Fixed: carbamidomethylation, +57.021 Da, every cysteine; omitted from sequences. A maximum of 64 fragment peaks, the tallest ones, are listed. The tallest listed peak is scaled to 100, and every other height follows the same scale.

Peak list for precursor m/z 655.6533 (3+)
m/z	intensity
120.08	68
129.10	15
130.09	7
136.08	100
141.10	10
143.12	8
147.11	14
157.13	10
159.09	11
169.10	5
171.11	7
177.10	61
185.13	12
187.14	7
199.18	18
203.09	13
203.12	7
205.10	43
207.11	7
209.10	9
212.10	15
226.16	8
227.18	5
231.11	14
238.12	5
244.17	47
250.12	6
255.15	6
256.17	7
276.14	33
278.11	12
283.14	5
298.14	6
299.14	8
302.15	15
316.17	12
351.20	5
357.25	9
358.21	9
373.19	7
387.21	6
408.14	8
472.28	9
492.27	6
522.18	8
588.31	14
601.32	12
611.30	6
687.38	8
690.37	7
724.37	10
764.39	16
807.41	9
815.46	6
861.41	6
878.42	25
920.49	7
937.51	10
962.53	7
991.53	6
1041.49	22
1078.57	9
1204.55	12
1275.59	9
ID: GFAVMALAYYNYEDLPK
Assignment confidence: 0.99
Modifications: none; Precursor error: -0.5 ppm; Explained intensity: 72%; Cleavages seen: 12 of 16; Order taken from the database: G1-F2, V4-L7
Fragment assignments:
120.08	68	imm F
129.10	15	y1-18
130.09	7	y1-17
136.08	100	imm Y
141.10	10	?
143.12	8	int AV-28
147.11	14	y1
157.13	10	int AL-28
159.09	11	?
169.10	5	?
171.11	7	int AV
177.10	61	a2
185.13	12	int AL
187.14	7	?
199.18	18	?
203.09	13	int MA
203.12	7	?
205.10	43	b2
207.11	7	?
209.10	9	?
212.10	15	?
226.16	8	y2-18
227.18	5	?
231.11	14	?
238.12	5	?
244.17	47	y2
250.12	6	int YN-28
255.15	6	?
256.17	7	int ALA
276.14	33	b3
278.11	12	int YN
283.14	5	?
298.14	6	?
299.14	8	?
302.15	15	int AVM
316.17	12	int MAL
351.20	5	?
357.25	9	y3
358.21	9	?
373.19	7	int AVMA
387.21	6	int MALA
408.14	8	int YED
472.28	9	y4
492.27	6	?
522.18	8	int NYED
588.31	14	?
601.32	12	y5
611.30	6	?
687.38	8	?
690.37	7	b7
724.37	10	?
764.39	16	y6
807.41	9	?
815.46	6	?
861.41	6	y7-17
878.42	25	y7
920.49	7	?
937.51	10	?
962.53	7	?
991.53	6	?
1041.49	22	y8
1078.57	9	?
1204.55	12	y9
1275.59	9	y10

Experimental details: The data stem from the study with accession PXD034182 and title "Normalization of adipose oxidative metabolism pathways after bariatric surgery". Taxon: Homo sapiens. The sample: material: subcutaneous abdominal adipose tissue; clinical group: morbid obesity; time: baseline (at surgery). The protease here was trypsin. The measurements used Q Exactive HF as the mass spectrometer and HCD for fragmentation.